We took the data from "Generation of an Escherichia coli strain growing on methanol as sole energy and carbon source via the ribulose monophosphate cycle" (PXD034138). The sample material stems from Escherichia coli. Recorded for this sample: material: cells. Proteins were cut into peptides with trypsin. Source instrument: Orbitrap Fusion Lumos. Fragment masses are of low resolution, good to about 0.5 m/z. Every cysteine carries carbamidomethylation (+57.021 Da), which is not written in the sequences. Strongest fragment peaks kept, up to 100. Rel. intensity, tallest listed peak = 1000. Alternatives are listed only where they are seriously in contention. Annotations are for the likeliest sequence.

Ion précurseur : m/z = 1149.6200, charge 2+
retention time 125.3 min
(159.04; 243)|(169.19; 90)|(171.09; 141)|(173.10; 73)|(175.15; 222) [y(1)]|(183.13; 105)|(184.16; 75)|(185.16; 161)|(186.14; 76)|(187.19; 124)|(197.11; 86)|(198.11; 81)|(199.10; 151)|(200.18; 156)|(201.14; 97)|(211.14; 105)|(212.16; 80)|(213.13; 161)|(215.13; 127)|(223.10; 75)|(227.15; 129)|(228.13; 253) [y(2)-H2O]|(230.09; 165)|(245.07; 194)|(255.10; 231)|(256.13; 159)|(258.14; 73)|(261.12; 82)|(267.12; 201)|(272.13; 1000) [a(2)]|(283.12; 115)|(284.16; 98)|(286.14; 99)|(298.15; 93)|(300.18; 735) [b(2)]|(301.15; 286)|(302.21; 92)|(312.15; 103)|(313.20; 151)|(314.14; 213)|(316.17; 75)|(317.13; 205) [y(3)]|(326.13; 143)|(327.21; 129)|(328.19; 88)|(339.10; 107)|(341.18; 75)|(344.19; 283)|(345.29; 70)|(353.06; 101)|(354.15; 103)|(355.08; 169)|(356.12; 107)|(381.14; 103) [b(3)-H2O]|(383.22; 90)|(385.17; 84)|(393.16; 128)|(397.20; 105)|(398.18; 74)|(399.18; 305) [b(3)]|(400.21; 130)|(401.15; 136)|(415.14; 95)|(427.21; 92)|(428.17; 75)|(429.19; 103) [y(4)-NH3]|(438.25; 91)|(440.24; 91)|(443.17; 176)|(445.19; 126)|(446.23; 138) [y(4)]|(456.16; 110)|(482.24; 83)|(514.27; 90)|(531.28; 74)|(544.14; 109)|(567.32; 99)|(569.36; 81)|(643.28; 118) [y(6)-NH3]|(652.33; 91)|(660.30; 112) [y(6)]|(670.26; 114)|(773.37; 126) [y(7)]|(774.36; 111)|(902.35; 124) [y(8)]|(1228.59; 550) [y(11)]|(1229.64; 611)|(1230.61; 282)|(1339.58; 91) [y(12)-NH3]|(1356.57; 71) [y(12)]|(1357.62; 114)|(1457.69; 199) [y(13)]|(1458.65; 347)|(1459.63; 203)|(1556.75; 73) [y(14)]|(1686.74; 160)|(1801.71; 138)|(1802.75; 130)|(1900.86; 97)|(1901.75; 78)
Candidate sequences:
* WLVVDEVTQPTKEITLEAAR (prob. 99%)
Calculated monoisotopic mass: 2297.2267 Da
Explained intensity: 30%
Bonds covered: 12 of 19
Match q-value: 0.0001
Measured neutral mass: 2297.225 Da
Order taken from the database: W1-L2, V4-E6, P10-K12, T15-L16